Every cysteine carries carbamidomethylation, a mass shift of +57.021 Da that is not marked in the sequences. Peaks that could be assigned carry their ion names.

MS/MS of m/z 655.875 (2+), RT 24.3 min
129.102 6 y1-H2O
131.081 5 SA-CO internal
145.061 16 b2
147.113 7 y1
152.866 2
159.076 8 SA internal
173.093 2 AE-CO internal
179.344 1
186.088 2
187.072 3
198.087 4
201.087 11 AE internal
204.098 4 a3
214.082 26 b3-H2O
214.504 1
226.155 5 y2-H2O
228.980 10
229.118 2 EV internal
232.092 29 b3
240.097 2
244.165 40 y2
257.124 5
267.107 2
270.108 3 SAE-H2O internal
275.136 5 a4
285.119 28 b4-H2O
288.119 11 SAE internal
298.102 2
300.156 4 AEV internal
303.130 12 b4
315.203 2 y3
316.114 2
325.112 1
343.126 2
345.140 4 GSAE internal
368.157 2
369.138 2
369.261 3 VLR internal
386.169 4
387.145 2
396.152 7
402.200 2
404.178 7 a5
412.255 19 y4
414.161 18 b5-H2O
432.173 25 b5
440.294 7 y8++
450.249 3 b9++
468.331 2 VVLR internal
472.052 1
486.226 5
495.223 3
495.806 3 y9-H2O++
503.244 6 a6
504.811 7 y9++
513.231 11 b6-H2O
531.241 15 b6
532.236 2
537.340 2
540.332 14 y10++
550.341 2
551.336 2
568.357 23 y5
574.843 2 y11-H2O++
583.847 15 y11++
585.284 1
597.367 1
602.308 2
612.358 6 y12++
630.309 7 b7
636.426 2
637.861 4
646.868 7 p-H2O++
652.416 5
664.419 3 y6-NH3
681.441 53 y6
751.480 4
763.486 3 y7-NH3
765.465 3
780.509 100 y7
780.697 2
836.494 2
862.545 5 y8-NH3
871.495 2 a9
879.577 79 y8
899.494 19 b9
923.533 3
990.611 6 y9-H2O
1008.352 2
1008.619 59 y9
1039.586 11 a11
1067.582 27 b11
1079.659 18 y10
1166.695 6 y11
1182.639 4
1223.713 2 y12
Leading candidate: SGSAEVVLRPAPK
Confidence: 0.99
Modified residues: none
Formula: C57H99N17O18
Calculated monoisotopic mass: 1309.7354 Da
Intensity explained: 88%
Residues whose order the peaks leave open: none

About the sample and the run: Conditions of this sample: organism: Metallosphaera javensis; material: whole cells; treatment: none (host monoculture). The peptides result from digestion with trypsin. The instrument was Orbitrap Exploris 480, and the fragmentation method was HCD.